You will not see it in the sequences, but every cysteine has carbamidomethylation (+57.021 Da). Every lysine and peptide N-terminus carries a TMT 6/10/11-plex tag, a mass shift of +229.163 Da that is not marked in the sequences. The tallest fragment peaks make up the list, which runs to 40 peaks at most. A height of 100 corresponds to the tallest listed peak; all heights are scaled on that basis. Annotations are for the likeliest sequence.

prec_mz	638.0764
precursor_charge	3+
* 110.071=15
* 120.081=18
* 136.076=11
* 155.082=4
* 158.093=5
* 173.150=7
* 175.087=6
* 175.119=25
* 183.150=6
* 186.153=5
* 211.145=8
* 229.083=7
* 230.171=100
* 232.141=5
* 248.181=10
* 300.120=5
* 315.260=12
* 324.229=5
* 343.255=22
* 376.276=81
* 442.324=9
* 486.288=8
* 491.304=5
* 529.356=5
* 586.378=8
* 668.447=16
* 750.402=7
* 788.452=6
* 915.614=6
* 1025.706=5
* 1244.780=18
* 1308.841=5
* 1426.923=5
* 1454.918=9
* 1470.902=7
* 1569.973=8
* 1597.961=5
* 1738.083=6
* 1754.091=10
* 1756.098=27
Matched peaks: 175.119 is y1 +R; 232.141 is y2 +G; 668.447 is y6; 1025.706 is y7 +K; 1470.902 is y11; 1569.973 is y12 +V; 343.255 is b1 +L; 442.324 is b2 +V; 529.356 is b3 +S; 586.378 is b4 +G; 788.452 is b5 +W[+15.9949]; 1244.780 is b7 +VK; 1454.918 is b9 +PI; 158.093 is y1-NH3; 315.260 is a1; 1426.923 is a9; 324.229 is PII internal; 230.171 is whole tag
Best candidate: LVSGW[+15.9949]VKPIIIGR
How sure: 0.90
Also possible: none
Modifications: oxidation on W5
Precursor mass error: -0.1 ppm
Intensity explained: 51%
Backbone bonds with an ion: 10 of 12
Protein match: Isocitrate dehydrogenase [NADP] cytoplasmic (IDH1, O75874)
Residues: 120-132
Taxon: Homo sapiens

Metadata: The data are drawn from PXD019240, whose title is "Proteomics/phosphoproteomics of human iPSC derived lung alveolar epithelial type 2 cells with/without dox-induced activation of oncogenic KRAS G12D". Biological source: Homo sapiens. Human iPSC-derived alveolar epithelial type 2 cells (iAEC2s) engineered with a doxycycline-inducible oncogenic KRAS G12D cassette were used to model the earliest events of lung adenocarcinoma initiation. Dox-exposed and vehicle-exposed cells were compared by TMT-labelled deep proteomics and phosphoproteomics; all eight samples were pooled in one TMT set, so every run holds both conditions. Protease used: trypsin. Measurements were performed with Q Exactive HF-X as the instrument. These are deconvoluted peaks, so an ion of higher charge, the precursor included, can appear at its 1+ m/z.